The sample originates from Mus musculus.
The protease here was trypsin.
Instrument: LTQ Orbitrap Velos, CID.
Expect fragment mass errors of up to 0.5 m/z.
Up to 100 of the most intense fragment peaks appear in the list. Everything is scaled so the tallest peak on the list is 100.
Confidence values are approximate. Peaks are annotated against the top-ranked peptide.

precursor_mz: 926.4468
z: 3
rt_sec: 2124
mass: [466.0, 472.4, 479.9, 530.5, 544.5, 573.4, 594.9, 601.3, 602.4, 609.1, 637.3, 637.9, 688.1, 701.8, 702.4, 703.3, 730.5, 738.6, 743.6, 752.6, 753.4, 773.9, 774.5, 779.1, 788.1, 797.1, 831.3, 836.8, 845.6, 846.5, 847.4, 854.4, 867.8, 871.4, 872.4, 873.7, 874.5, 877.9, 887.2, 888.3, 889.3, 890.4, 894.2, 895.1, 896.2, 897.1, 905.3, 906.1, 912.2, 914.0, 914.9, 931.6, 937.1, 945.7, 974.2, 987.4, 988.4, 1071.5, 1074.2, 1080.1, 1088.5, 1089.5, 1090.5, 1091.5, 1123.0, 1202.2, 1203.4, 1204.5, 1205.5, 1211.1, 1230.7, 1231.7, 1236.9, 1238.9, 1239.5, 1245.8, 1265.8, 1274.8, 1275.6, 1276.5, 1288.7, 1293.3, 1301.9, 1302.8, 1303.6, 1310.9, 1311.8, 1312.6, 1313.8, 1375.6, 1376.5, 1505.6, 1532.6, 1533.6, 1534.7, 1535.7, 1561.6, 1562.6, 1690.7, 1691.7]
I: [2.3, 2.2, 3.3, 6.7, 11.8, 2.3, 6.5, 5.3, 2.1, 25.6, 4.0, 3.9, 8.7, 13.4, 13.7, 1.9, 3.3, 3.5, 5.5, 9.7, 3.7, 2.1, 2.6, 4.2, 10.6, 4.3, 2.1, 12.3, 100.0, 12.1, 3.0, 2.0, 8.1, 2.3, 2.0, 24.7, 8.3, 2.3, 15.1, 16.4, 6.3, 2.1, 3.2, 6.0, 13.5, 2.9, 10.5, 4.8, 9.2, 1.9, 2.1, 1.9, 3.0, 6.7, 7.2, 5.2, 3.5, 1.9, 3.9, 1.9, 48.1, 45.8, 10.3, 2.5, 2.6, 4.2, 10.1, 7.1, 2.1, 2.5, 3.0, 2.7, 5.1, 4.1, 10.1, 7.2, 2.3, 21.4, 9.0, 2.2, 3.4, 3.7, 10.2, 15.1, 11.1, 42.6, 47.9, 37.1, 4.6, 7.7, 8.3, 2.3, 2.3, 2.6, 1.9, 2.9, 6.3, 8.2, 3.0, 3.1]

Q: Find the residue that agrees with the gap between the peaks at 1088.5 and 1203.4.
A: Spacing 114.9 -> aspartate (D), residue mass 115.0.

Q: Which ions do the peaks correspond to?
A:
* 845.6 = b12(2+) or y14(2+)
* 1088.5 = y8
* 609.1 = b7(2+)
* 888.3 = y6
* 896.2 = b13(2+)
* 701.8 = b9(2+)
* 544.5 = b6(2+)
* 788.1 = b11(2+)
* 1301.9 = b19(2+)
* 1239.5 = y19(2+)
* 1203.4 = y9
* 752.6 = b10(2+) or y12(2+)
* 688.1 = y11(2+)
* 1376.5 = y11 M+1
* 1375.6 = y11
* 974.2 = b15(2+)
* 1204.5 = y9 M+1
* 889.3 = y6 M+1
* 1561.6 = y13
* 601.3 = b4
* 987.4 = y7
* 988.4 = y7 M+1
* 1691.7 = y14 M+1
* 1690.7 = y14
* 472.4 = b3
* 602.4 = b4 M+1
* 831.3 = y5

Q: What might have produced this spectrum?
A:
1. [TMT6plex]-AGNEK[TMT6plex]EEGETADTVGC[Nethylmaleimide]C[Nethylmaleimide]SLR | 0.99

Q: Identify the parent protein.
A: DNA topoisomerase 1 (Top1, Q04750), residues 491 to 510.

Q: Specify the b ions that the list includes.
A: b3, b4, b6, b7, b9, b11, b13, b15 and b19.

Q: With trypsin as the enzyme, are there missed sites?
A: 1 altogether: after K5.